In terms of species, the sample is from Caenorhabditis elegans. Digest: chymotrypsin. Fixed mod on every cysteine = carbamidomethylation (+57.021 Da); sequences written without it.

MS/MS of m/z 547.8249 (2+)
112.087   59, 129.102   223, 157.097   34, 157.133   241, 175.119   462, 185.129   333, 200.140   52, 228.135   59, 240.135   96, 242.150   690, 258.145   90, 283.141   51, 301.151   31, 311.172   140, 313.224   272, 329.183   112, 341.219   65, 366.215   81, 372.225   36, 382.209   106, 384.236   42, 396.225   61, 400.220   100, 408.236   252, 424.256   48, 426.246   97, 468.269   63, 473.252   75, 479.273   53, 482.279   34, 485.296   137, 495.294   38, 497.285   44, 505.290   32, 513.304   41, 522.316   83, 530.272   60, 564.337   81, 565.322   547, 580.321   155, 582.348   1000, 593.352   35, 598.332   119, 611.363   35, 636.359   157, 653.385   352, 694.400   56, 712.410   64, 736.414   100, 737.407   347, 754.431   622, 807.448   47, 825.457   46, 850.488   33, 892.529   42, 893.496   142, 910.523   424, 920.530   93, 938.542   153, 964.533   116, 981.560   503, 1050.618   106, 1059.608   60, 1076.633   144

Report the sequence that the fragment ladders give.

The precursor at m/z 547.8249 with charge 2+ has a neutral mass of 1093.635 Da.

y ladder from the C-terminus, baseline water + proton = 19.018:
y1 175.119: +156.101 = R
y(n) 485.296: +310.177 = a gap that this step does not resolve
y(n) 582.348: +97.052 = P
y(n) 653.385: +71.037 = A
y(n) 754.431: +101.046 = T
y(n) 910.523: +156.092 = possibly R, or G + V (order not shown)
y(n) 981.560: +71.037 = A
From: last y ion; to: whole peptide (MH+); difference: 113.08 = L/I

b series read N-terminus first; origin at a proton (1.007):
b2 185.129: +184.122 = possibly A + L/I (order not shown)
b3 242.150: +57.021 = G
b4 341.219: +99.069 = V
b6 513.304: +172.085 = possibly A + T (order not shown)
b(n) 920.530: +407.226 = a gap that this step does not resolve
Between the last b ion and the whole peptide (MH+ - H2O): 156.10 = R

Result: LAGVTAP<310.177>R, incomplete where a mass is shown. Read L as L or I.

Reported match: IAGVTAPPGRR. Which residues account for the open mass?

310.177 = PGR (calculated 310.175)
The whole peptide comes to 1093.636 Da, against 1093.635 measured.

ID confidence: very strong
What each peak is: 175.119 y1, 485.296 y4, 582.348 y5, 653.385 y6, 754.431 y7, 910.523 y9, 981.560 y10, 185.129 b2, 242.150 b3, 341.219 b4, 513.304 b6, 920.530 b10, 468.269 y4-NH3, 565.322 y5-NH3, 636.359 y6-NH3, 737.407 y7-NH3, 893.496 y9-NH3, 964.533 y10-NH3, 482.279 y10-H2O++, 424.256 b5-H2O, 495.294 b6-H2O, 157.133 a2, 313.224 a4, 129.102 int GV-CO, 157.097 int GV, 228.135 int AGV, 240.135 int GVT-H2O, 258.145 int GVT, 329.183 int AGVT, 408.236 int PPGR, 112.087 Imm-R-NH3